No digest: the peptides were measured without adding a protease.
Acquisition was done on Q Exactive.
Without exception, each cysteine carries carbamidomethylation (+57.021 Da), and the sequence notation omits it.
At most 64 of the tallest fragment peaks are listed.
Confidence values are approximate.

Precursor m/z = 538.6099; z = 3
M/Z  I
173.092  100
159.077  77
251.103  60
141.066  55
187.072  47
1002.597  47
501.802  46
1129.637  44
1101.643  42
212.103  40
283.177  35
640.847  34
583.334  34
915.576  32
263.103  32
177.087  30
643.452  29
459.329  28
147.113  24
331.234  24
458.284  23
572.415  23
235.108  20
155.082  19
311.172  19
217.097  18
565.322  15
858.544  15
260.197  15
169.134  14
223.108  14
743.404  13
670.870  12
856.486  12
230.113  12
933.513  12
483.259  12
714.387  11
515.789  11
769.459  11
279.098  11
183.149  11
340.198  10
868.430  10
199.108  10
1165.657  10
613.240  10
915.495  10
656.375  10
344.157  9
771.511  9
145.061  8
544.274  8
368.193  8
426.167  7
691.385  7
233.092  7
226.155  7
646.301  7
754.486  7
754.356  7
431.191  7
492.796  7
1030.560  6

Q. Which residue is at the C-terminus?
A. K, lysine.

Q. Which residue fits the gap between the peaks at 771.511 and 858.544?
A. The residue matching the gap of 87.033 is serine (S), residue mass 87.032.

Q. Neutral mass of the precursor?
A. 1612.808 Da, calculated as (m/z − 1.00728) × 3.

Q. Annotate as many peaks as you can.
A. y1 (147.113), a2 (159.077), b2 (187.072), y2 (260.197), y3 (331.234), internal GSQA (344.157), internal FDY (426.167), y9^2 (458.284), y4 (459.329), y10-18^2 (492.796), y10^2 (501.802), y5 (572.415), y11^2 (583.334), y12^2 (640.847), y6 (643.452), y13^2 (714.387), y7-17 (754.486), y7 (771.511), y8 (858.544), y10 (1002.597), y11 (1165.657)

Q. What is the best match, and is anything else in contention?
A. GEFDYSGSQAIKALK, probability 99%

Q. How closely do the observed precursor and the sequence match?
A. Calc. m/z 538.6105, error -1.1 ppm.

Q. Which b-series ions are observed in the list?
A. b2.

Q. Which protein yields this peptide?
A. Multifunctional protein CAD (Cad, B2RQC6, Mus musculus), residues 410 to 424.

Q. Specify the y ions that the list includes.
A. y1, y2, y3, y4, y5, y6, y7, y8, y9, y10, y11, y12 and y13.